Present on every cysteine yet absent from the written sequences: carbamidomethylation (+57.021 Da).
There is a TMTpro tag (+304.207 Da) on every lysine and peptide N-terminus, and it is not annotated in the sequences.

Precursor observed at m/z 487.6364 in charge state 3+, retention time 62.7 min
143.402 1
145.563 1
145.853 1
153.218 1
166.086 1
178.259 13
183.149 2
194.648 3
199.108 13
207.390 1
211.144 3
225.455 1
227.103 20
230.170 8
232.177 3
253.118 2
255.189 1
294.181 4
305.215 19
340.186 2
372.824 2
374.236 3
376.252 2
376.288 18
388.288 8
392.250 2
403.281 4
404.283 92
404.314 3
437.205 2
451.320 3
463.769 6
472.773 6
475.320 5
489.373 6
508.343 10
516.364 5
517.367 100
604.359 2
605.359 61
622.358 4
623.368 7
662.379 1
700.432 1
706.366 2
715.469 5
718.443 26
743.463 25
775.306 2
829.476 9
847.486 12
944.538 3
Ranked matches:
#1 VIPELN(-17.03)GK - 75%
#2 something unlisted - 25%
Precursor neutral mass: 1459.887 Da
Fragment matches:
m/z 183.149: int IP-CO
m/z 199.108: int PE-CO
m/z 211.144: int IP
m/z 227.103: int PE
m/z 305.215: cleaved tag
m/z 340.186: int IPE
m/z 376.288: a_1
m/z 404.283: b_1
m/z 437.205: int PELN(-17.03)
m/z 451.320: y_1
m/z 463.769: y_6-H2O^2+
m/z 472.773: y_6^2+
m/z 489.373: a_2
m/z 508.343: y_2
m/z 517.367: b_2
m/z 605.359: y_3
m/z 700.432: y_4-H2O
m/z 715.469: a_4
m/z 718.443: y_4
m/z 743.463: b_4
m/z 829.476: y_5-H2O
m/z 847.486: y_5
m/z 944.538: y_6

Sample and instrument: The biological material was derived from Mus musculus. The sample: material: heart. Protein digestion was performed with trypsin. MS/MS on Orbitrap Fusion Lumos, fragmentation by HCD.